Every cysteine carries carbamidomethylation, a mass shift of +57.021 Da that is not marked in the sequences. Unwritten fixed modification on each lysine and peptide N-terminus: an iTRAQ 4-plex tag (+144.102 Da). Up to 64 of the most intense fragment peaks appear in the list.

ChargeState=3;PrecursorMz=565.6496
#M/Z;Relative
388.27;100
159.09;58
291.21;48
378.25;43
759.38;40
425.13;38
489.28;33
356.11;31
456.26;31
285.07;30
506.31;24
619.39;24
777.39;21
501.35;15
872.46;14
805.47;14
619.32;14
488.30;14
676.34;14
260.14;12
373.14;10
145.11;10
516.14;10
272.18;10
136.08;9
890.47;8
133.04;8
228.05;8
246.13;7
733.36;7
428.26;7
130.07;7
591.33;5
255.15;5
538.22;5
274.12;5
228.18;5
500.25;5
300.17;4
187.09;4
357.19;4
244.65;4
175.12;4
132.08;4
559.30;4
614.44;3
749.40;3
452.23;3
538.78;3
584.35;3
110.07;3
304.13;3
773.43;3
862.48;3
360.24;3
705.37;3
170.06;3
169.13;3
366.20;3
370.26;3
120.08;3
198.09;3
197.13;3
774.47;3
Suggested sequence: DPVYGTIWLQSK
Probability: 0.99
PTMs: only the fixed ones | Formula: C74[13C]6H123N17[15N]2O21 | Precursor error: -0.8 ppm | Explained intensity: 58% | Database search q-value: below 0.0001
Assigned peaks:
ion	m/z
y1 +K	291.21
y2 +S	378.25
y3 +Q	506.31
y4 +L	619.39
y5 +W	805.47
b1 +D	260.14
b2 +P	357.19
b3 +V	456.26
b4 +Y	619.32
b5 +G	676.34
b6 +T	777.39
b7 +I	890.47
y2-H2O	360.24
y3-H2O	488.30
y3-NH3	489.28
y3-H2O^2+	244.65
b6-H2O	759.38
b7-H2O	872.46
a3	428.26
a4	591.33
a6	749.40
a7	862.48
int. PV-CO	169.13
int. PV	197.13
int. IW-CO	272.18
int. IW	300.17
imm Y	136.08
imm W	159.09
whole tag	145.11

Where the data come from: The origin of the sample is Mus musculus. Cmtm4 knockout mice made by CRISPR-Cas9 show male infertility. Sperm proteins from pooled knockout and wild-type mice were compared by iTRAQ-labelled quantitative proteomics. Experimental condition: material: sperm; itraq mix: Cmtm4 knockout and wild type. Protein digestion was performed with trypsin. Tandem mass spectra were obtained on Q Exactive.